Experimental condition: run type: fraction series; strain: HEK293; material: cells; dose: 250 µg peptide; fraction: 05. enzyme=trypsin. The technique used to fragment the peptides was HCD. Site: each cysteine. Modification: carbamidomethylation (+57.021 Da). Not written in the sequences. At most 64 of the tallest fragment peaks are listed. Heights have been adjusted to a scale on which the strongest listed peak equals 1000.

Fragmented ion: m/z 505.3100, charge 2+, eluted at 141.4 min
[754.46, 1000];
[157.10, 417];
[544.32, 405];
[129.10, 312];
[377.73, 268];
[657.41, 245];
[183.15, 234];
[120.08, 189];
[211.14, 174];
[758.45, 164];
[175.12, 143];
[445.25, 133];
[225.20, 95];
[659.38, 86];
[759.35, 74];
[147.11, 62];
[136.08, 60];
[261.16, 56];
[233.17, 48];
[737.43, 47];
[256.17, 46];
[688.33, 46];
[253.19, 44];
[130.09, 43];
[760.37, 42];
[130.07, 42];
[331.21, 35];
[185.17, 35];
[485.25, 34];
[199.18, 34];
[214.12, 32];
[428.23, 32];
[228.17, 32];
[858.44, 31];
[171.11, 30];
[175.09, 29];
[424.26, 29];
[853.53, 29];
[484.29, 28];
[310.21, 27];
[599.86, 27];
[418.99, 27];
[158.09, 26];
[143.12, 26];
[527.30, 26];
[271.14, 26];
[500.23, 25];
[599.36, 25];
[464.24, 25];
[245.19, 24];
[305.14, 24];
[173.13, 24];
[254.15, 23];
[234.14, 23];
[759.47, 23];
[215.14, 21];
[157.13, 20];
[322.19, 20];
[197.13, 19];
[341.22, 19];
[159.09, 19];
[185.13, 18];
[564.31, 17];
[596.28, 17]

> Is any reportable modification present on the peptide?
Yes. To report: carbamylation on the N-terminus.

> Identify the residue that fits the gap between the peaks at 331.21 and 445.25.
Taking the difference yields 114.04, in agreement with asparagine (N), residue mass 114.04.

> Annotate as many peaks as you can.
  175.12 y1
  331.21 y3
  445.25 y4
  544.32 y5
  657.41 y6
  754.46 y7
  377.73 y7^2
  853.53 y8
  157.10 b1
  256.17 b2
  158.09 y1-NH3
  428.23 y4-NH3
  527.30 y5-NH3
  737.43 y7-NH3
  129.10 a1
  228.17 a2
  183.15 int PL-CO
  197.13 int VP
  211.14 int PL
  214.12 int VN
  271.14 int VNG
  310.21 int VPL
  424.26 int PLVN

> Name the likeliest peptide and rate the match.
[+43.0058]-LVPLVNGVR [firm]

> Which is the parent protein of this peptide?
Monofunctional C1-tetrahydrofolate synthase, mitochondrial (MTHFD1L, Q6UB35), residues 522 to 530.

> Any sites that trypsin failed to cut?
No site was missed.

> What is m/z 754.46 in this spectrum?
The ion y7 accounts for m/z 754.46: the last 7 residues (PLVNGVR), charge 1+.